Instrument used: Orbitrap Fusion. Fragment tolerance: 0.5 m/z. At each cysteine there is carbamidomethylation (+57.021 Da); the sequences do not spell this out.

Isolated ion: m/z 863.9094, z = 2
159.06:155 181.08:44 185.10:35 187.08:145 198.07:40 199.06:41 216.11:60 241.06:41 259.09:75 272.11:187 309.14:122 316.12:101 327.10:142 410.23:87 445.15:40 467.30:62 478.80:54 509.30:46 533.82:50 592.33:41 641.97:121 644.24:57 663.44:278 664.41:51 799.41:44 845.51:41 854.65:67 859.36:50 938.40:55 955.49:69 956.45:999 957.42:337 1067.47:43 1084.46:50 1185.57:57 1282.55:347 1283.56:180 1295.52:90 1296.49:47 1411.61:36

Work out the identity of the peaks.
y1 at 185.10, y2 at 272.11, y6 at 644.24, y9 at 859.36, y10 at 956.45, y10 2+ at 478.80, y11 at 1084.46, y12 at 1185.57, y13 at 1282.55, y13 2+ at 641.97, y14 at 1411.61, b2 at 187.08, b3 at 316.12, b4 at 445.15, y10-H2O at 938.40, y11-NH3 at 1067.47, y11-H2O 2+ at 533.82, a2 at 159.06, y10 isotope at 957.42, y13 isotope at 1283.56

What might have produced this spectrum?
SVEEPTQPGGTGLSDSR[Label:13C(6)15N(4)]
Assignment confidence: confident, 99%
Also possible: n/a

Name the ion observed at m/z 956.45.
m/z 956.45 corresponds to y10, i.e. the last 10 residues (PGGTGLSDSR), charge 1+.

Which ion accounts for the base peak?
Assignment for m/z 956.45: y10, i.e. the last 10 residues (PGGTGLSDSR), charge 1+.